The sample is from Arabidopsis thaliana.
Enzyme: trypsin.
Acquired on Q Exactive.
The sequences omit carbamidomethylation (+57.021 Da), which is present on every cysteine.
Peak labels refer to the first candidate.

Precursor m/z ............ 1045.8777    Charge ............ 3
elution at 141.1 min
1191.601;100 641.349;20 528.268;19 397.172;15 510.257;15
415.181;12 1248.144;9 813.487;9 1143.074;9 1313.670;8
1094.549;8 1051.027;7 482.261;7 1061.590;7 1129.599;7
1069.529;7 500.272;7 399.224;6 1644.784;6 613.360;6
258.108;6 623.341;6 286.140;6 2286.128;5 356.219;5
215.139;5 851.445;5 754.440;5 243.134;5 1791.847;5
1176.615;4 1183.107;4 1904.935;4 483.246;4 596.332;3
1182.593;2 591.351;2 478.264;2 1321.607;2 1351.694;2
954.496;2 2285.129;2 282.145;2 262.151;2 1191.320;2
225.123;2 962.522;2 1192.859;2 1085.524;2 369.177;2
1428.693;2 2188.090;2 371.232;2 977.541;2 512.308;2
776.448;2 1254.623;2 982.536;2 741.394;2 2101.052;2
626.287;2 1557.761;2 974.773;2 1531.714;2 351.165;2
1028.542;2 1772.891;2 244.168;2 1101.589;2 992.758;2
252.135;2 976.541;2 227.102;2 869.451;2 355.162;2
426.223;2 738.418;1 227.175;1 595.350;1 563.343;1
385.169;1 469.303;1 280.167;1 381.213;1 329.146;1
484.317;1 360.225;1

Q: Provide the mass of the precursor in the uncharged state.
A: The neutral mass is 3134.611 Da, from (m/z − 1.00728) × 3.

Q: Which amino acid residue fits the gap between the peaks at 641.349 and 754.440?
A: That is a gap of 113.091, so it matches leucine or isoleucine (L/I) (residue mass 113.084).

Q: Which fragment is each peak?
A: 776.448: y6, 962.522: y7 +W, 1061.590: y8 +V, 1176.615: y9 +D, 1313.670: y10 +H, 1428.693: y11 +D, 1557.761: y12 +E, 1644.784: y13 +S, 1791.847: y14 +F, 1904.935: y15 +L, 2101.052: y17 +PV, 1051.027: y17++, 2188.090: y18 +S, 1094.549: y18++, 2285.129: y19 +P, 1143.074: y19++, 1191.601: y20++ +P, 1248.144: y21++ +I, 243.134: b2 +EL, 415.181: b4 +GD, 528.268: b5 +I, 641.349: b6 +I, 754.440: b7 +I, 1182.593: y20-H2O++, 225.123: b2-H2O, 282.145: b3-H2O, 397.172: b4-H2O, 510.257: b5-H2O, 623.341: b6-H2O, 215.139: a2, 500.272: a5, 613.360: a6, 227.175: int(II), 286.140: int(LGD), 381.213: int(PSPV), 399.224: int(LGDI), 478.264: int(PPSPV), 591.351: int(PPSPVL), 2286.128: y19 M+1

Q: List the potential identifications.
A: ELGDIIIPPSPVLFSEDHDVWNVQLFR
Conf.: 0.99